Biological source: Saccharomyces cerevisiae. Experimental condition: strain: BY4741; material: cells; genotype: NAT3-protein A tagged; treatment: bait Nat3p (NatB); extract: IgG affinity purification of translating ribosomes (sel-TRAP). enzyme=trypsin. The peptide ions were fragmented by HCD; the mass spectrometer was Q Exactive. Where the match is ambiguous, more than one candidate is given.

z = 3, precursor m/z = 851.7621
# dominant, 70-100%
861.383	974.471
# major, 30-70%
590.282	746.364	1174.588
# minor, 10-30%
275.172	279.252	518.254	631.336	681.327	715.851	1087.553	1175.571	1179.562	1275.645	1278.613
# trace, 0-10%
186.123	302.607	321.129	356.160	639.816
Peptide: APTTLQLSHDDVTSLIDDLNEQK (90%)
Chemical formula: C108H177N29O42 | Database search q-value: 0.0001 | Protein: Anaphase-promoting complex subunit CDC26 (CDC26, P14724) | Residues: 5-27 | Taxon: Saccharomyces cerevisiae | Neutral mass: 2552.264 Da
What each peak is: 275.17 (y(2)); 518.25 (y(4)); 590.28 (b(11)^2); 631.34 (y(5)); 639.82 (b(12)^2); 681.33 (b(13)-18^2); 746.36 (y(6)); 861.38 (y(7)); 974.47 (y(8)); 1087.55 (y(9)); 1174.59 (y(10)); 1179.56 (b(11)); 1275.65 (y(11)); 1278.61 (b(12))